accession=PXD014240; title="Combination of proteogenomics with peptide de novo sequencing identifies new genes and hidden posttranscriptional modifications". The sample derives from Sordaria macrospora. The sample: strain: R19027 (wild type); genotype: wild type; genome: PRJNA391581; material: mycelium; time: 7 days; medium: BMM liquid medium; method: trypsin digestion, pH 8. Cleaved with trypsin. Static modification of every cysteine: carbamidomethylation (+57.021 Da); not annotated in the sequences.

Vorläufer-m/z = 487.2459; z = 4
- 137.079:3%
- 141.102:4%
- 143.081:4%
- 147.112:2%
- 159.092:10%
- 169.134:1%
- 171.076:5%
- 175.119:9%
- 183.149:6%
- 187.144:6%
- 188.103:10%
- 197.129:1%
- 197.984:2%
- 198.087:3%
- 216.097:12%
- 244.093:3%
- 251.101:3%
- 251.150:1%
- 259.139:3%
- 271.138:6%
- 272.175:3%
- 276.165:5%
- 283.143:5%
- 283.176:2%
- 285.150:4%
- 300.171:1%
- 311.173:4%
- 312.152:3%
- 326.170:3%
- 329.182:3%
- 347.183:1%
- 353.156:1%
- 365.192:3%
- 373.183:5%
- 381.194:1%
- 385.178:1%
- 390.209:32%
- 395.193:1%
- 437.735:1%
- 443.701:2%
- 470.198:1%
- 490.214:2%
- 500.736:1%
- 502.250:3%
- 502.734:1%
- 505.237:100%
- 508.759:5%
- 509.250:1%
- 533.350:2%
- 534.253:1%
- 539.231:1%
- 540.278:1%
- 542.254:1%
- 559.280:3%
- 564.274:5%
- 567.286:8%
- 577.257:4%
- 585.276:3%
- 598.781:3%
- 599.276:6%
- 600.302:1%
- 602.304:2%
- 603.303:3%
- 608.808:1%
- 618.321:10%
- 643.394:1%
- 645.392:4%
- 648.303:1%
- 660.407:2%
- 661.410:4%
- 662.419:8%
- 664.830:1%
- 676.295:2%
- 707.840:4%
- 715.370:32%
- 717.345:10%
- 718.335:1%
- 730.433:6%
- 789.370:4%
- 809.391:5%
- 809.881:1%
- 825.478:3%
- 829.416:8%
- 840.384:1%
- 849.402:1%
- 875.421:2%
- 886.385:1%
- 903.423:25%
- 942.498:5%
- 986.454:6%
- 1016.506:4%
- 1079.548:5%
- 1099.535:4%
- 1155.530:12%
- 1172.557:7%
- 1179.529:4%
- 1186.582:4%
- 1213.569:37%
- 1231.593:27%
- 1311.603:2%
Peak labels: y1 +R 175.119; y2 +T 276.165; y3 +N 390.209; y4 +D 505.237; y5 +L 618.321; y6 +P 715.370; y7 +N 829.416; y8 +L 942.498; y9 +H 1079.548; y9++ 540.278; y10++ +H 608.808; y13++ +WTN 809.391; b2 +NT 216.097; b3 +L 329.182; b8++ 502.734; b9++ +L 559.280; b9+++ 373.183; b10 +N 1231.593; b11++ +P 664.830; y2-NH3 259.139; y5-H2O 600.302; y12-NH3++ 707.840; b2-H2O 198.087; b3-H2O 311.173; b3-NH3 312.152; b5-NH3 599.276; b7-H2O 849.402; b8-H2O 986.454; b9-H2O 1099.535; b10-H2O 1213.569; b11-NH3 1311.603; a2 188.103; int. HL 251.150; int. LW-CO 272.175; int. LW 300.171; int. PLD 326.170; int. TNH 353.156; int. HLN 365.192; int. TNHH 490.214; int. NHHL 502.250; int. WTNH 539.231; W immonium 159.092
Assignment: NTLWTNHHLNPLDNTR 0.99
PTMs: none | Formula: C84H128N28O26 | Precursor mass error: -0.5 ppm | Explained intensity: 64% | Backbone bonds with an ion: 12 of 15 | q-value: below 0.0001 | Source protein: Endoplasmic reticulum-Golgi intermediate compartment protein (SMACR_04901, A0A8S8ZLH8) | Location: 278-293 | Observed mass: 1944.954 Da